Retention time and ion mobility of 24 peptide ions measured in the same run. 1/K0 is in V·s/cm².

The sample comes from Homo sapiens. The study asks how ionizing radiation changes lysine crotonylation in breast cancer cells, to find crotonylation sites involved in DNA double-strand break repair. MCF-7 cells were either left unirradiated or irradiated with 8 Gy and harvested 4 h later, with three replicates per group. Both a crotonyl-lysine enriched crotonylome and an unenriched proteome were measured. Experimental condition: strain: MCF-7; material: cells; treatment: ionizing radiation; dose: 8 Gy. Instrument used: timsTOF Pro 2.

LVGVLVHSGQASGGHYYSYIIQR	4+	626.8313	36.7	0.896
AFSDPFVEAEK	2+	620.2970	38.4	0.933
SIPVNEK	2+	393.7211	11.9	0.758
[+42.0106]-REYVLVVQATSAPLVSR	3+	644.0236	46.7	0.951
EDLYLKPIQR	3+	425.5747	28.9	0.771
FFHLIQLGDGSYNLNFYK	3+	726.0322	54.0	0.955
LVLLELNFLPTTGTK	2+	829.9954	59.4	1.098
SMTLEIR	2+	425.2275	30.6	0.816
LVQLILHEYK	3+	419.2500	35.9	0.784
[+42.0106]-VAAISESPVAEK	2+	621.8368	34.8	0.943
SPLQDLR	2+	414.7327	19.2	0.818
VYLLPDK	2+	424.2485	26.2	0.829
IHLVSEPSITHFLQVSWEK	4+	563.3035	50.6	0.854
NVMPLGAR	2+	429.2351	19.8	0.805
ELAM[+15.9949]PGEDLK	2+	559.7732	22.3	0.890
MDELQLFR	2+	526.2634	44.3	0.873
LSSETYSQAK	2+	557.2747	12.9	0.870
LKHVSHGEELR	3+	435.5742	16.0	0.731
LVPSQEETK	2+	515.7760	12.8	0.857
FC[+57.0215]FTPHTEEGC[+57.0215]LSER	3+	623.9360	30.4	0.844
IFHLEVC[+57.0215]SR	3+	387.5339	30.4	0.743
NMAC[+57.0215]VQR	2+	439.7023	12.0	0.785
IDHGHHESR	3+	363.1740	1.1	0.720
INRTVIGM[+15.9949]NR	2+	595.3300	41.5	0.916